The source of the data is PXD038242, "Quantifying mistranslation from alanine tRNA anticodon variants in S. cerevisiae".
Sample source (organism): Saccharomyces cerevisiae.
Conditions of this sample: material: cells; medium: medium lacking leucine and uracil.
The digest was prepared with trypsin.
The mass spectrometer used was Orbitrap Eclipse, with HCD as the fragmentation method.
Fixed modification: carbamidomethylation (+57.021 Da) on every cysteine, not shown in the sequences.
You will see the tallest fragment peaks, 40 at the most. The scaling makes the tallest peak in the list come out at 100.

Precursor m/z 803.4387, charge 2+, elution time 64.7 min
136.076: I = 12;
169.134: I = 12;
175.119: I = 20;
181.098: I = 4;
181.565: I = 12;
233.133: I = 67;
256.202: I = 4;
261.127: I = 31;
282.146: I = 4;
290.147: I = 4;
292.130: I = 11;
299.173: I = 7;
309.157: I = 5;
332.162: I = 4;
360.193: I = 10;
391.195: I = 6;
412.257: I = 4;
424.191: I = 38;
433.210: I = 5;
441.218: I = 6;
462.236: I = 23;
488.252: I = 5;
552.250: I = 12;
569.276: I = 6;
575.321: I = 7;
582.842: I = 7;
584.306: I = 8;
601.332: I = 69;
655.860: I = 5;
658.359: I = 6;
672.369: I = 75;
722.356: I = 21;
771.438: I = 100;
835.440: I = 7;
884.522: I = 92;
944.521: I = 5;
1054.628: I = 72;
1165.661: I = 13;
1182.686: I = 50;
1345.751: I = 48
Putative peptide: M(ox)IYQK(ac)IVAPLTDR
Confidence: high, 99%
Close rivals: none
Mass error: +2.0 ppm; Share of listed intensity explained: 92%; Backbone bonds with an ion: 10 of 12; Source protein: Protein YOP1 (YOP1, Q12402); Position in protein: 138-150; Species: Saccharomyces cerevisiae; Observed mass: 1604.863 Da; Stretches of unproven order: M1-I2, P9-L10
Explained peaks:
| m/z | ion |
|---|---|
| 175.119 | y1 |
| 290.147 | y2 |
| 391.195 | y3 |
| 601.332 | y5 |
| 672.369 | y6 |
| 771.438 | y7 |
| 884.522 | y8 |
| 1054.628 | y9 |
| 1182.686 | y10 |
| 1345.751 | y11 |
| 261.127 | b2 |
| 424.191 | b3 |
| 552.250 | b4 |
| 722.356 | b5 |
| 835.440 | b6 |
| 584.306 | y5-17 |
| 1165.661 | y10-17 |
| 582.842 | y10-18^2+ |
| 360.193 | b3-64 |
| 488.252 | b4-64 |
| 658.359 | b5-64 |
| 233.133 | a2 |
| 292.130 | int. YQ |
| 299.173 | int. QK(ac) |
| 412.257 | int. QK(ac)I |
| 462.236 | int. YQK(ac) |
| 575.321 | int. IYQK(ac) |
| 136.076 | immonium Y |